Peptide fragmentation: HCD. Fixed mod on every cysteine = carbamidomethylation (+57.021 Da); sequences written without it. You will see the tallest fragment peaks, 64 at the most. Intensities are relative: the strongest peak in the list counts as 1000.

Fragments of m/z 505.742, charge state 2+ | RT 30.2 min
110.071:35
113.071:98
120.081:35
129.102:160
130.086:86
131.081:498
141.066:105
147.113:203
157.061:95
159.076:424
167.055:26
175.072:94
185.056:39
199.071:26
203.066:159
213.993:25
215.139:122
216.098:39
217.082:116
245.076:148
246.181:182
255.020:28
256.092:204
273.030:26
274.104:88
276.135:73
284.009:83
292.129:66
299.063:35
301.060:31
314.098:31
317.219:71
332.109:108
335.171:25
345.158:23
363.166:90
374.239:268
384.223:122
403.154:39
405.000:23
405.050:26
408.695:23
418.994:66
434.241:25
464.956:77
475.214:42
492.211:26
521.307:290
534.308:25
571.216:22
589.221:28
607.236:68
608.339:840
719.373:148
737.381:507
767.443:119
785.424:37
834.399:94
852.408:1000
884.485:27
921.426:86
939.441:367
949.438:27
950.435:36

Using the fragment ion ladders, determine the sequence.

For precursor m/z 505.742 and charge 2+: neutral mass 1009.469 Da.

From a start of water plus a proton (19.018), the y ions read from the C-terminal end:
y1 147.113: +128.095 = K
y2 246.181: +99.068 = V
y3 317.219: +71.038 = A
y4 374.239: +57.020 = G
y5 521.307: +147.068 = F
y6 608.339: +87.032 = S
y7 737.381: +129.042 = E
y8 852.408: +115.027 = D
y9 939.441: +87.033 = S
Difference between MH+ and the last y ion: 71.04 = A

b-ion ladder, read starting at the N-terminus, from a single proton (1.007):
b2 159.076: +158.069 = a mass that would fit A + S, or G + T
b3 274.104: +115.028 = D

The matched sequence, ASDESFGAVK, has a theoretical mass of 1009.472 Da.

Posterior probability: 0.99
Fragment ions: immonium F = 120.081, y1-H2O = 129.102, y1-NH3 = 130.086, a2 = 131.081, b2-H2O = 141.066, y1 = 147.113, b2 = 159.076, SD-CO internal = 175.072, SD-H2O internal = 185.056, ES-H2O internal = 199.071, SD internal = 203.066, ES internal = 217.082, DE internal = 245.076, y2 = 246.181, b3-H2O = 256.092, b3 = 274.104, FGA internal = 276.135, SFG internal = 292.129, SDE-H2O internal = 314.098, y3 = 317.219, SDE internal = 332.109, SFGA internal = 363.166, y4 = 374.239, y5 = 521.307, y6 = 608.339, y7-H2O = 719.373, y7 = 737.381, y8-H2O = 834.399, y8 = 852.408, y9-H2O = 921.426, y9 = 939.441